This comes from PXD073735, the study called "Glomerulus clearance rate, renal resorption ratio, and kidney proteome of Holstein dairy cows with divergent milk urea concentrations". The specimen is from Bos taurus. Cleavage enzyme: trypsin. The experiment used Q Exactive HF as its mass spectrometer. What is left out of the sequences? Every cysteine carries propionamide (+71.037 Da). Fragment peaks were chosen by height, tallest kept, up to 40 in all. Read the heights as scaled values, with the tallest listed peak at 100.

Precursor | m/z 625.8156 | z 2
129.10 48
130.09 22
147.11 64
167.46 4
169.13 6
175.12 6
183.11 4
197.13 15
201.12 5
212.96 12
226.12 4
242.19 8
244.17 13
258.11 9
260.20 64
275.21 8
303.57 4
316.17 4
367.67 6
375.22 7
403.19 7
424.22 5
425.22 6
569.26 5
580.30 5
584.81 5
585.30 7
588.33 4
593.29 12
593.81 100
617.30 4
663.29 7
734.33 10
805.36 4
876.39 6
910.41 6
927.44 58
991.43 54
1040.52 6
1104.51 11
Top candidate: RMM[+15.9949]EVAAADIK - low; or RM[+15.9949]MEVAAADIK - low
Source protein: Cytosolic non-specific dipeptidase (CNDP2, Q3ZC84)
Species: Bos taurus
Peak annotations (best match):
y1-H2O	129.10
y1-NH3	130.09
y1	147.11
y2-H2O	242.19
int AAD	258.11
y2	260.20
b6 2+	367.67
y3	375.22
b7 2+	403.19
y6	588.33
precursor-CH4SO 2+	593.81
precursor-NH3 2+	617.30
b5	663.29
b6	734.33
b7	805.36
b8	876.39
b9-CH4SO	927.44
b9	991.43
b10-CH4SO	1040.52
b10	1104.51